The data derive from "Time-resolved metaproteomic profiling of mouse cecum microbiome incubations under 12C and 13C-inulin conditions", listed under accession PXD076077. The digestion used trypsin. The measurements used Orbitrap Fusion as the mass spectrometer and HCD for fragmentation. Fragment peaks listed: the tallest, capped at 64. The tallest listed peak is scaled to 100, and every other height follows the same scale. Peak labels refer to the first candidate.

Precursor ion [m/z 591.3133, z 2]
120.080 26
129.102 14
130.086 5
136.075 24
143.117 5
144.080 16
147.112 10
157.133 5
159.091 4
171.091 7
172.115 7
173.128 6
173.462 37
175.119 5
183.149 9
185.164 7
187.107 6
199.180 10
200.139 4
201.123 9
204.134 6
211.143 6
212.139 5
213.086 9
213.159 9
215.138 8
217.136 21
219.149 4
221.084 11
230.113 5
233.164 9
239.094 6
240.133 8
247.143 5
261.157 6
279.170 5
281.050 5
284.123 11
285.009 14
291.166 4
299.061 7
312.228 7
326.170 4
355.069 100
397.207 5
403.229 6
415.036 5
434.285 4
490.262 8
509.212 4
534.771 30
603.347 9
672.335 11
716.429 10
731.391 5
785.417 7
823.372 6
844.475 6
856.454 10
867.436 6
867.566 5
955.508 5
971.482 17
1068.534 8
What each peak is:
147.112	y1
204.134	y2
291.166	y3
672.335	y6
785.417	y7
856.454	y8
971.482	y9
1068.534	y10
534.771	y10^2+
211.143	b2
326.170	b3
397.207	b4
129.102	y1-H2O
130.086	y1-NH3
187.107	y2-NH3
183.149	a2
284.123	int. PDA
120.080	imm F
Peptide: LPDALSFFSGK
Match probability: 99%
Competing matches: nothing close
Chemical formula: C56H84N12O16
Theoretical neutral mass: 1180.6128 Da
Matched intensity: 29%
Residues whose order the peaks leave open: S6-F8